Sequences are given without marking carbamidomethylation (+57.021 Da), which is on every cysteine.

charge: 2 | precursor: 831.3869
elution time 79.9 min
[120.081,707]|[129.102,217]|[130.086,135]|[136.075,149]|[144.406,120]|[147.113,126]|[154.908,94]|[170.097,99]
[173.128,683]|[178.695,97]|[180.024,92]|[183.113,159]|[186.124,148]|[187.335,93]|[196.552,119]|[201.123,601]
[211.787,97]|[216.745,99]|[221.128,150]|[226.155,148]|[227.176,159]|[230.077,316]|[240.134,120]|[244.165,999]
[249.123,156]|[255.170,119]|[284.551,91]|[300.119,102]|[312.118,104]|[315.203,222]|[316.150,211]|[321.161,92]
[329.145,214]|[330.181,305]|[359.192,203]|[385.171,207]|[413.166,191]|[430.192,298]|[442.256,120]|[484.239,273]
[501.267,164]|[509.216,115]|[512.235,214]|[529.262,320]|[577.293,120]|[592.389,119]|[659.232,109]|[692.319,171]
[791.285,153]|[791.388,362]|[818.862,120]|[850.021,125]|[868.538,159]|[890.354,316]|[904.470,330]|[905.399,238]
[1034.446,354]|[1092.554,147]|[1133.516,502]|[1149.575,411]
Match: SLDNVVEDNMSVDPK 0.99
Mass error: -1.3 ppm; Bonds covered: 9 of 14; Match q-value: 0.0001; Organism: Sparus aurata
Peak labels:
- 244.165: y2
- 173.128: a2
- 201.123: b2
- 1133.516: y10
- 1034.446: y9
- 529.262: b5
- 230.077: internal DN
- 430.192: b4
- 905.399: y8
- 129.102: y1-18
- 512.235: b5-17
- 329.145: internal DNV
- 316.150: b3
- 359.192: y3
- 413.166: b4-17
- 501.267: a5
- 183.113: b2-18
- 226.155: y2-18
- 130.086: y1-17
- 147.113: y1
- 509.216: y9-17^2+

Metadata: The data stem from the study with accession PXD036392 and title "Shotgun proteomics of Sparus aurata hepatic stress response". The sample was taken from Sparus aurata. Recorded for this sample: material: liver; trial: net handling; time: 45 days. Protease: trypsin. Acquired on Q Exactive.